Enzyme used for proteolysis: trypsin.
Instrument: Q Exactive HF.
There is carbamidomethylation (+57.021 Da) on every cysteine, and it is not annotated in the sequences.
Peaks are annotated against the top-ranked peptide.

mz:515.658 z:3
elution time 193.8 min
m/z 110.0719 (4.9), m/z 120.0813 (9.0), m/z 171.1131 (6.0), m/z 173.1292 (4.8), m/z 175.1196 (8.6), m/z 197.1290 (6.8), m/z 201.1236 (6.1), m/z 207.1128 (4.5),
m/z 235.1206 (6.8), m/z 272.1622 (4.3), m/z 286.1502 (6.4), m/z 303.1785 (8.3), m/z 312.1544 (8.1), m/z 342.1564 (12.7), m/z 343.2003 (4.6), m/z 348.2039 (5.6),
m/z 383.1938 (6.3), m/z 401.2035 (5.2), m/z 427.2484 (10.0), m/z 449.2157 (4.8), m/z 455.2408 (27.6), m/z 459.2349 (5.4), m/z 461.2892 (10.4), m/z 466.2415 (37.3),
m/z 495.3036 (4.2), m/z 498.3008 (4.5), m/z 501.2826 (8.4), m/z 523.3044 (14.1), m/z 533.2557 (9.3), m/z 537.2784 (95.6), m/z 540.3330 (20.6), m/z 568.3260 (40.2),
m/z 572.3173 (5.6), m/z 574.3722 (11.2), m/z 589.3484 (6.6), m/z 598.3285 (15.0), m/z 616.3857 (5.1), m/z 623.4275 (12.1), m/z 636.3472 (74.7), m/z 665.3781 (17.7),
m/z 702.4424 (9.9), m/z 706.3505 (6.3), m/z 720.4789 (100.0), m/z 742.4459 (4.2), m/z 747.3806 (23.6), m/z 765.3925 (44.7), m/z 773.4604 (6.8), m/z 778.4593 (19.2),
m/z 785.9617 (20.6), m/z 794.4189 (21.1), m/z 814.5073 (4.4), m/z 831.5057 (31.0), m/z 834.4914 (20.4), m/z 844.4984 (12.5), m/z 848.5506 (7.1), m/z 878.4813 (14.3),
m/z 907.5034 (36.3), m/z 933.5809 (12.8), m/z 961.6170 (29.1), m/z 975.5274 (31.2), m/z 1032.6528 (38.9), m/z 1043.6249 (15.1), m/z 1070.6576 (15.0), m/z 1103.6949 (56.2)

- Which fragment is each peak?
  720.4789 -> y_6 | 1103.6949 -> y_10 | 1032.6528 -> y_9 | 831.5057 -> y_7-NH3 | 961.6170 -> y_8 | 623.4275 -> y_5 | 574.3722 -> internal PHLLL | 461.2892 -> internal PHLL | 848.5506 -> y_7 | 171.1131 -> b_2 | 348.2039 -> internal PHL | 110.0719 -> imm(H) | 343.2003 -> internal ASLA | 272.1622 -> internal ASL

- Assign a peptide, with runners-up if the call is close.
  {"IGASLAALQPHLLLK": "99%"}
Likely interfering peptide: LGFHLPLEVAYQR (3+, m/z 514.95): 175.1196 -> y_1 | 303.1785 -> y_2 | 455.2408 -> b_4 | 466.2415 -> y_3 | 537.2784 -> y_4 | 568.3260 -> b_5 | 636.3472 -> y_5 | 665.3781 -> b_6 | 765.3925 -> y_6 | 778.4593 -> b_7 | 907.5034 -> b_8 | 975.5274 -> y_8